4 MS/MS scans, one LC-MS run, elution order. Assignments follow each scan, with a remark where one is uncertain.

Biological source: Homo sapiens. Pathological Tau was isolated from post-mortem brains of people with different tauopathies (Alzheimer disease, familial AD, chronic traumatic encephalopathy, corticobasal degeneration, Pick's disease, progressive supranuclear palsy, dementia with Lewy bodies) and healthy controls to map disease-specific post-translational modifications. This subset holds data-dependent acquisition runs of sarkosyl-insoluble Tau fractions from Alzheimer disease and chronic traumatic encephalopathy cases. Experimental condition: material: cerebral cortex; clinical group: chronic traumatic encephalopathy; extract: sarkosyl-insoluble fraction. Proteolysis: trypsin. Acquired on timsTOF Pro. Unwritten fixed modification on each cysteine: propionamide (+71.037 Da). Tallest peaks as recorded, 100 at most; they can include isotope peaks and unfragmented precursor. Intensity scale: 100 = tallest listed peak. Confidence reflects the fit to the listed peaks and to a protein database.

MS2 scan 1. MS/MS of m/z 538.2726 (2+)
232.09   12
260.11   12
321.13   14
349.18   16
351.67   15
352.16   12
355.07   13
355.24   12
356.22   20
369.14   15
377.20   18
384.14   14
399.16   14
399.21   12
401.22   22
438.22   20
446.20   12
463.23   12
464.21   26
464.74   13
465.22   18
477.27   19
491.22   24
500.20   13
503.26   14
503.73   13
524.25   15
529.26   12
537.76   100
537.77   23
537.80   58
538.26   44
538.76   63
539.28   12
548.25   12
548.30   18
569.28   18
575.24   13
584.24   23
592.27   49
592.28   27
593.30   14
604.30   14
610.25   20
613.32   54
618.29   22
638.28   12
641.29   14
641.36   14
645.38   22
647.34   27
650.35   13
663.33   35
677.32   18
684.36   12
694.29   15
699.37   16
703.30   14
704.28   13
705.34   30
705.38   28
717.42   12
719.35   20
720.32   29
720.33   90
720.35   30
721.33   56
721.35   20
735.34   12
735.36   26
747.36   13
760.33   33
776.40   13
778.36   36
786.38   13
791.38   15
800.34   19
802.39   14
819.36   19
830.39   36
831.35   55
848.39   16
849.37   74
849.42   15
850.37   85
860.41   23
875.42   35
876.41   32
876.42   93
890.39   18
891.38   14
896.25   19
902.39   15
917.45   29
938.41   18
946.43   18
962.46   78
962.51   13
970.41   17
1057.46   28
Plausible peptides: not identified
Observed mass: 1074.531 Da

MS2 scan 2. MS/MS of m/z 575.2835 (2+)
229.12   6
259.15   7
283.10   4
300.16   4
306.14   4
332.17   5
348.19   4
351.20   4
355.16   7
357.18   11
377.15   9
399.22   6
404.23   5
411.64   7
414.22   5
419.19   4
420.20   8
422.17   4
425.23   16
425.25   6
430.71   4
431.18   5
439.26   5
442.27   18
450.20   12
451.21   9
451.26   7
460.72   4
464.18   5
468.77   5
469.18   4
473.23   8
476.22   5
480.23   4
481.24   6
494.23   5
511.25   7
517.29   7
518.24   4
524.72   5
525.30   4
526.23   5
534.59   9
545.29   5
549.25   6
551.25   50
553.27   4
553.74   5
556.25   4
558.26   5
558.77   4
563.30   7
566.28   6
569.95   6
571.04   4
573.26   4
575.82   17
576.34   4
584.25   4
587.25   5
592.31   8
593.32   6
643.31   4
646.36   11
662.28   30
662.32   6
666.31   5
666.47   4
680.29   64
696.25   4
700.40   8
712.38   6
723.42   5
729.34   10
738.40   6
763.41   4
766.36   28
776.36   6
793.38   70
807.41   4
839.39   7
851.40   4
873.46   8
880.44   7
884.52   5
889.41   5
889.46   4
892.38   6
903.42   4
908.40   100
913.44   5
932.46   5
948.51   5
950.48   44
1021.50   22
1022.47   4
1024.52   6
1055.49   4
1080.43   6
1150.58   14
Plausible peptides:
1. GALDLETCEK	90%
Elemental formula: C47H80N12O19S; Observed mass: 1148.552 Da; Residues whose order the peaks leave open: G1-A2, C8-K10
Ion assignments:
357.18,b4
450.20,y3
511.25,y8^2+
551.25,y4
566.28,prec-H2O^2+
662.28,y5-H2O
680.29,y5
793.38,y6
908.40,y7
1021.50,y8

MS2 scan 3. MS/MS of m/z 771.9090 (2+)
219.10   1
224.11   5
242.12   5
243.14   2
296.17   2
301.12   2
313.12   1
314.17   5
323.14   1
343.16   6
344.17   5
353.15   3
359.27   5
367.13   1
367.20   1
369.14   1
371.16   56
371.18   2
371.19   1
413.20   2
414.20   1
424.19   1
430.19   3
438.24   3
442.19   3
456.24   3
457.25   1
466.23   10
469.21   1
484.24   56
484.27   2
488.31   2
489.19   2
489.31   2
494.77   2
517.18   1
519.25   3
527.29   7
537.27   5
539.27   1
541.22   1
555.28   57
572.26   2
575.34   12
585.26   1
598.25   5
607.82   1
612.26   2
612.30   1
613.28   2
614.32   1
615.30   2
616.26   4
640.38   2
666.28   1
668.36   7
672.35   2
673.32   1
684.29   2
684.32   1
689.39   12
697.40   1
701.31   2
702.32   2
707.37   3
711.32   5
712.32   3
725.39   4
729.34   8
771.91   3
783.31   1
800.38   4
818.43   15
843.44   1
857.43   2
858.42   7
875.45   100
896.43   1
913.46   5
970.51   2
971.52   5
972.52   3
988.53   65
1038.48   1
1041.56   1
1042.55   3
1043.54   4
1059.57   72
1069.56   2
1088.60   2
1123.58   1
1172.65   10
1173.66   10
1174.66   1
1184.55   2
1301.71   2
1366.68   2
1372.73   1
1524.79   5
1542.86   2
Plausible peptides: not identified
Observed mass: 1541.803 Da

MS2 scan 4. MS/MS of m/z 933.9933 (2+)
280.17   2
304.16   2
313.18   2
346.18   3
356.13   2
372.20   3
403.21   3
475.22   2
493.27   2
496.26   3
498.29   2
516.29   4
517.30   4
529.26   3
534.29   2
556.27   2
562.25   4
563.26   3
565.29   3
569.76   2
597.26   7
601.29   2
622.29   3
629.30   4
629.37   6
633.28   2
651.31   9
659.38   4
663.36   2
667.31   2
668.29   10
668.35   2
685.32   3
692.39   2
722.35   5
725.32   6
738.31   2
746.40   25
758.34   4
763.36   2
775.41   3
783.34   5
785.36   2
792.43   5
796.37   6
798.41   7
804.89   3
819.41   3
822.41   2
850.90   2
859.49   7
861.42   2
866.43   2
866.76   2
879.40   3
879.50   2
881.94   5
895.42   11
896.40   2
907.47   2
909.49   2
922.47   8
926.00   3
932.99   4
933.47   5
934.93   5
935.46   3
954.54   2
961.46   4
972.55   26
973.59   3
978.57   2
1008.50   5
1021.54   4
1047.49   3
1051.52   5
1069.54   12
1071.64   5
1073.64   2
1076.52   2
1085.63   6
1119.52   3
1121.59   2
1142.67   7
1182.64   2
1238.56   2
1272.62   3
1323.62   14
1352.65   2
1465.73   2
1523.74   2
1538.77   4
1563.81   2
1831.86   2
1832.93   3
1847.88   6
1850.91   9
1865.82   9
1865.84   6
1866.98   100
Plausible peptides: no reliable match
Observed mass: 1865.972 Da